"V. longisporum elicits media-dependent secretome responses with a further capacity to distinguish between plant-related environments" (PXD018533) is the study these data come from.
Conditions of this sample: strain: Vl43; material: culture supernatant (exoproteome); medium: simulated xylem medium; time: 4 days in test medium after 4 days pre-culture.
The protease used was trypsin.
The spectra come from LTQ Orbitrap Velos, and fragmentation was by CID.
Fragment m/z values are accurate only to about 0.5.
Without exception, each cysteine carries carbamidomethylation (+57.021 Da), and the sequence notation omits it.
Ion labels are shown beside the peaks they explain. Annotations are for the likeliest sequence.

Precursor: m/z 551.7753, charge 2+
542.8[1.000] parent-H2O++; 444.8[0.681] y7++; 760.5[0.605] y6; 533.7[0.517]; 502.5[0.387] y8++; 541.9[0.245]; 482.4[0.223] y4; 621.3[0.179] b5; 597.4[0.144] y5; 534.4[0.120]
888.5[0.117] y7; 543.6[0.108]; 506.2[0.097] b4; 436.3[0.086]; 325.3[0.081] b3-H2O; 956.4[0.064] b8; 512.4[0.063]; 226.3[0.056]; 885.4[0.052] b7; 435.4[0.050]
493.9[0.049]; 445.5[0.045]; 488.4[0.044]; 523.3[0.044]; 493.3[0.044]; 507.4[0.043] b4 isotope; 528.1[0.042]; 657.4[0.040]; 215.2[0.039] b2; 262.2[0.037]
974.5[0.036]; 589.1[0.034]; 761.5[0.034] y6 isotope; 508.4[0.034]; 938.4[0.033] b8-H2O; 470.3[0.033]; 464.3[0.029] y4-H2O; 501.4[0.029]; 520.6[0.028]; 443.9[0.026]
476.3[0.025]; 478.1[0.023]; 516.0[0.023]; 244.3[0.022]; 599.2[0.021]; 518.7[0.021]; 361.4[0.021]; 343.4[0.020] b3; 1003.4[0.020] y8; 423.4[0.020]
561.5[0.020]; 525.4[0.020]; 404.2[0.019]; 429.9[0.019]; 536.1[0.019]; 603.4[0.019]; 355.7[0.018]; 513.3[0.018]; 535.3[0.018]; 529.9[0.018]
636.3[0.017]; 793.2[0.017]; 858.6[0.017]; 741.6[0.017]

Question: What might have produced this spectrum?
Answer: {"VDKYDYTAK": "firm, 99%"}

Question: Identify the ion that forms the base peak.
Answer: The m/z 542.8 peak is parent-H2O++, meaning the whole peptide after loss of water.

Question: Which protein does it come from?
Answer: Allergen Asp f 4 like protein (HYQ45_000607, A0A8I3AXF4), residues 128 to 136; number of other genes with the same peptide: 1.